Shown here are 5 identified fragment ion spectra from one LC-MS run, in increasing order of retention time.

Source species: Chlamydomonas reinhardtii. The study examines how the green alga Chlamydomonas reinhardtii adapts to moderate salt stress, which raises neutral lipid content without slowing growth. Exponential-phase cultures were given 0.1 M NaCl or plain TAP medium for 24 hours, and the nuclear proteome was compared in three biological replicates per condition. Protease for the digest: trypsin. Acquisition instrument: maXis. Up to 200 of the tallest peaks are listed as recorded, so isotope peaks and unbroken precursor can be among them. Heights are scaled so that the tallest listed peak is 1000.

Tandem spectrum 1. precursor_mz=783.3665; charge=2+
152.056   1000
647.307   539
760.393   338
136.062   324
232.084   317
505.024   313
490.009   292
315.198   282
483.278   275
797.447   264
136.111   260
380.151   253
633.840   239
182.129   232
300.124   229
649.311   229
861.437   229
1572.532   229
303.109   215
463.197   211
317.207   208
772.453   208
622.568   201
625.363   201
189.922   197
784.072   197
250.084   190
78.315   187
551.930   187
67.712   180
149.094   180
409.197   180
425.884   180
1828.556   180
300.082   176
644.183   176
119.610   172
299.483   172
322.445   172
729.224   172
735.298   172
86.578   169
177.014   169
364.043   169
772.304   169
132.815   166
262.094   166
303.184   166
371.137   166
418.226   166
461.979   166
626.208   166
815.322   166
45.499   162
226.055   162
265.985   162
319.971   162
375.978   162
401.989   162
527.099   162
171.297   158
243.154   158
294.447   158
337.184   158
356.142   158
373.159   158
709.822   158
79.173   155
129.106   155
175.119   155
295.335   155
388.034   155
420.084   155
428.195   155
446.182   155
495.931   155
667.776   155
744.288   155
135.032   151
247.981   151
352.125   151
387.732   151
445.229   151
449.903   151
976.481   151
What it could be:
1) YNNAQNTISEQQR (90%)
Explained intensity: 9%
Measured neutral mass: 1564.718 Da
Marked peaks: y1 at 175.119, y5 at 647.307, y6 at 760.393, y7 at 861.437, b4 at 463.197

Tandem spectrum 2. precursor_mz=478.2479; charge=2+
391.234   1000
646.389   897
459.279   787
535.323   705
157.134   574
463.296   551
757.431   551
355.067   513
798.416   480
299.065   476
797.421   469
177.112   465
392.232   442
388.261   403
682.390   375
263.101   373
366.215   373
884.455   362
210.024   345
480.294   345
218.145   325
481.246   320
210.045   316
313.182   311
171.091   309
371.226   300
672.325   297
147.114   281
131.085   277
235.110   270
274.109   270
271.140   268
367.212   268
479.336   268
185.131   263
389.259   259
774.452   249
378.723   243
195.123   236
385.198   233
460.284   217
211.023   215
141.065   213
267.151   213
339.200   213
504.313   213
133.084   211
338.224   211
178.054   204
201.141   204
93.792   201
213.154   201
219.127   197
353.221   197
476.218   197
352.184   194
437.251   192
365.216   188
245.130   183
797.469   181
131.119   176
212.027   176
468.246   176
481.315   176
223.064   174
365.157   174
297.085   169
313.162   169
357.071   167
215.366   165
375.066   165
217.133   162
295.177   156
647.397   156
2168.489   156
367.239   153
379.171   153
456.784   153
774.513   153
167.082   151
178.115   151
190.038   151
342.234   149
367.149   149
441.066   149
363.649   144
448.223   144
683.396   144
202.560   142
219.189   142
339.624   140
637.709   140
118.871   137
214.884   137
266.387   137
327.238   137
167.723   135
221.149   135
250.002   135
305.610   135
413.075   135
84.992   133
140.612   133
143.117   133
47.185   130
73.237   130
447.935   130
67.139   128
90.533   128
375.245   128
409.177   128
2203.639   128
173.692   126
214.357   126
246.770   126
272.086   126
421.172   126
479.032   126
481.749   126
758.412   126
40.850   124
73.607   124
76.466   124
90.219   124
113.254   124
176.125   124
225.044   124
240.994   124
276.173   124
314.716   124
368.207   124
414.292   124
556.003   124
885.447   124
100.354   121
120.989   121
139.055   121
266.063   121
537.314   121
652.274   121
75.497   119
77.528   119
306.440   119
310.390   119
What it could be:
1) ASDFFGIAK (90%)
Explained intensity: 12%
Measured neutral mass: 954.481 Da
Marked peaks: y1 at 147.114, y4 at 388.261, y5 at 535.323, y6 at 682.390, y7 at 797.421, y8 at 884.455, b3 at 274.109, b4 at 421.172, y4-NH3 at 371.226, b2-H2O at 141.065, y6 isotope at 683.396

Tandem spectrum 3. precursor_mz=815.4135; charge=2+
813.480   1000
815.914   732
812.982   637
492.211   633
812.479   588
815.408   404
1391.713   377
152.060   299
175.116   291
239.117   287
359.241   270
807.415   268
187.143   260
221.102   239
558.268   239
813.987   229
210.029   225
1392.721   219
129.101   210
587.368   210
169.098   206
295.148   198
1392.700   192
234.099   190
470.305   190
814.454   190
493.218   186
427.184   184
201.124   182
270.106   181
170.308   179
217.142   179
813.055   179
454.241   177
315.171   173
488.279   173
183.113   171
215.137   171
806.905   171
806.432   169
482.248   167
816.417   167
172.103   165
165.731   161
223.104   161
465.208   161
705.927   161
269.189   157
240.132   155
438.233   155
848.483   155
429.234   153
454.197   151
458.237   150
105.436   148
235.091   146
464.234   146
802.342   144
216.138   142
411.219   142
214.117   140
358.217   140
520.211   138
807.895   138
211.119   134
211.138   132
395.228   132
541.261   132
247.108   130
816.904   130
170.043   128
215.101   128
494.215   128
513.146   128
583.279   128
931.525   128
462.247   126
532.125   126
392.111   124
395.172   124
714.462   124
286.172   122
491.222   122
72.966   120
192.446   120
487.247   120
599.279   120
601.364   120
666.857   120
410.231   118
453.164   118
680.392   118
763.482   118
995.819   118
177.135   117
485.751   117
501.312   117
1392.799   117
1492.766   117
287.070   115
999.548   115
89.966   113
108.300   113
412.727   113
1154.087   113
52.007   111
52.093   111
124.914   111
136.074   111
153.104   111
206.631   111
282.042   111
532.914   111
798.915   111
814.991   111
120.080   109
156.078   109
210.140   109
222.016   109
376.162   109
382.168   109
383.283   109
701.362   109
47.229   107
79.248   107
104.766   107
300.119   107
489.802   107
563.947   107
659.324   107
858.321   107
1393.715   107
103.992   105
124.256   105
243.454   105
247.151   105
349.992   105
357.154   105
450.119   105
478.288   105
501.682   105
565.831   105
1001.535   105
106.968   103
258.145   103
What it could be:
1) HTGSVTMSDIIEIAR (90%)
Explained intensity: 11%
Measured neutral mass: 1628.812 Da
Marked peaks: y1 at 175.116, y3 at 359.241, y4 at 488.279, y5 at 601.364, y6 at 714.462, y13 at 1391.713, y14 at 1492.766, b2 at 239.117, b6 at 583.279, b2-H2O at 221.102, a2 at 211.119, prec-NH3^2+ at 806.905, y13 isotope at 1392.721, y13 2nd isotope at 1393.715

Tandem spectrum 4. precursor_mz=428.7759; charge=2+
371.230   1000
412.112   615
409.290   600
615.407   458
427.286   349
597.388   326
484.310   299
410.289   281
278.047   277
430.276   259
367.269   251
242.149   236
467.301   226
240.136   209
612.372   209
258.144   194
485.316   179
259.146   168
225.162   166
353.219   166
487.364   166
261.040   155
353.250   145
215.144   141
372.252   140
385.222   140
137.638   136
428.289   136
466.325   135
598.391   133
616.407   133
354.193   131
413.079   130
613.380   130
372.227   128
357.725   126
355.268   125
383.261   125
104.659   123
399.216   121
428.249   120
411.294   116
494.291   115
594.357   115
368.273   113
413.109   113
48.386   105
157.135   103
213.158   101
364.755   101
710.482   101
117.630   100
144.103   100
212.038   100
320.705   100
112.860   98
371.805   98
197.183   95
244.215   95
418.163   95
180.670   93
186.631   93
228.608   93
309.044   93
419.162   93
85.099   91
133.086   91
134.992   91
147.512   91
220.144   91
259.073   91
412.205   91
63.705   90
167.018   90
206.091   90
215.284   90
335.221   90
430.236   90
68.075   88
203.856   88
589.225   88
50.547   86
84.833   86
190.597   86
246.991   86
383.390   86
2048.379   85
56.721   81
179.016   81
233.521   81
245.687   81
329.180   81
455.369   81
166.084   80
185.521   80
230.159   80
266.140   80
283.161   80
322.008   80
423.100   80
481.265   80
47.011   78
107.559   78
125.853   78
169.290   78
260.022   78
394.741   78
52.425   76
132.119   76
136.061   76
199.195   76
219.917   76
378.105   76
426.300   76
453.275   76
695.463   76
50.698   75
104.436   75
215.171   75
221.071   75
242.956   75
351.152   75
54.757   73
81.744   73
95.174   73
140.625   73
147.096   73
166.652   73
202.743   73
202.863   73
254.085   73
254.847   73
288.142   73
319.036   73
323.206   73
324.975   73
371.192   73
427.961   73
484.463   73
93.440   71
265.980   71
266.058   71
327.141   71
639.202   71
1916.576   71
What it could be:
1) GAIEKLLI (90%)
Explained intensity: 11%
Measured neutral mass: 855.537 Da
Marked peaks: y5 at 615.407, y6^2+ at 364.755, b3 at 242.149, b4 at 371.192, b6 at 612.372, y5-H2O at 597.388, y6-H2O at 710.482, b6-H2O at 594.357, y5-H2O isotope at 598.391, b6 isotope at 613.380, y5 isotope at 616.407

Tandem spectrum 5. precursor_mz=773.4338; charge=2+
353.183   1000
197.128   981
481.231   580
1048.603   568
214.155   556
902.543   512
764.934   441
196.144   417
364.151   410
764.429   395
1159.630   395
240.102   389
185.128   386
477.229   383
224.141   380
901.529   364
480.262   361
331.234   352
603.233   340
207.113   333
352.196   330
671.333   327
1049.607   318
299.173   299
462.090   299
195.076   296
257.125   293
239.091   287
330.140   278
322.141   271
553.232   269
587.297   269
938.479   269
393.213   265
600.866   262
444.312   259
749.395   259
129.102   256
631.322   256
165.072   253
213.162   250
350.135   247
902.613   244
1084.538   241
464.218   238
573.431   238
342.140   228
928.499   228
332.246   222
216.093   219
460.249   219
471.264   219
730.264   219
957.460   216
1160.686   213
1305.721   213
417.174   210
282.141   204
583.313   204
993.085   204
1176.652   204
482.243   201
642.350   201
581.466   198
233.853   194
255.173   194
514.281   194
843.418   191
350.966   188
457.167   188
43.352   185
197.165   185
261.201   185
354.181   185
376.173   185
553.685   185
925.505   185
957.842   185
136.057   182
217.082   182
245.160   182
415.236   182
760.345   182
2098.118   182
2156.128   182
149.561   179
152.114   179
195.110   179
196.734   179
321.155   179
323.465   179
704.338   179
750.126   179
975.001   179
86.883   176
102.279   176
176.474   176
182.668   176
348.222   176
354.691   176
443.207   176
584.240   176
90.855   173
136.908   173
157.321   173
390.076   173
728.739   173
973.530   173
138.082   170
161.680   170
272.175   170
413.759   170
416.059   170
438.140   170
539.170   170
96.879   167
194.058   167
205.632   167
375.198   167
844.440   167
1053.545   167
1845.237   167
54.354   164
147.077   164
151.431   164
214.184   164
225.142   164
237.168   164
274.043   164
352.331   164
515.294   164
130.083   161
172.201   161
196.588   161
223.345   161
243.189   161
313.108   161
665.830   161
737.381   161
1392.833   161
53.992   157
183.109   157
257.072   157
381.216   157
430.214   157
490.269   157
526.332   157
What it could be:
1) QLQQFTDLQLALK (90%)
Explained intensity: 23%
Measured neutral mass: 1544.853 Da
Marked peaks: y3 at 331.234, y4 at 444.312, y8 at 901.529, y9 at 1048.603, y10 at 1176.652, y1-H2O at 129.102, y1-NH3 at 130.083, y10-NH3 at 1159.630, b2-H2O at 224.141, b3-H2O at 352.196, b3-NH3 at 353.183, b4-H2O at 480.262, b4-NH3 at 481.231, b8-NH3 at 957.460, b9-H2O at 1084.538, a2 at 214.155, prec-H2O^2+ at 764.429, prec-NH3^2+ at 764.934, int. FTD at 364.151, int. FTDL at 477.229, y9 isotope at 1049.607